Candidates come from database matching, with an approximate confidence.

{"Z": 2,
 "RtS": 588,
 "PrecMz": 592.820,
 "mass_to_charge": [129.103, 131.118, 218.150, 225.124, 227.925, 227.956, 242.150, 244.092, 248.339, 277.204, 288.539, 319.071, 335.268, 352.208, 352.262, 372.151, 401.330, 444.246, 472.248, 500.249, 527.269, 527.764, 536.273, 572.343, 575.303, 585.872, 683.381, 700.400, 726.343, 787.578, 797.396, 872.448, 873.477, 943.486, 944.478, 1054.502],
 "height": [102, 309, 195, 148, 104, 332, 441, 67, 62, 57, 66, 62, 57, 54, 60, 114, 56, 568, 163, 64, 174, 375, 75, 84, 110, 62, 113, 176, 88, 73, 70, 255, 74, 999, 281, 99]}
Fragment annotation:
m/z 218.15: y2 +AK
m/z 444.25: y4 +PE
m/z 572.34: y5 +K
m/z 700.40: y6 +Q
m/z 872.45: y8 +GD
m/z 943.49: y9 +A
m/z 472.25: y9^2
m/z 536.27: y10^2 +Q
m/z 242.15: b2 +LQ
m/z 129.10: y1-18
m/z 527.27: y10-18^2
m/z 527.76: y10-17^2
m/z 225.12: b2-17
m/z 244.09: DQ internal
m/z 372.15: QAGD internal
Matches:
* LQAGDQKPEAK - 99%
Modifications: none; Elemental formula: C50H85N15O18; Theoretical neutral mass: 1183.6197 Da; Intensity explained: 64%; Backbone bonds with an ion: 7 of 10; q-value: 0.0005; Observed mass: 1183.625 Da; Residues the ladder does not order: G4-D5, P8-E9, A10-K11

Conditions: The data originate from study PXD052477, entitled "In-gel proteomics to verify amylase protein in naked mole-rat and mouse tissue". The study's record names Mus musculus and Heterocephalus glaber. Recorded for this sample: extract: in-gel tryptic digest. Digestion was done with trypsin. The instrument in this experiment was Orbitrap Exploris 480; ions were fragmented by HCD.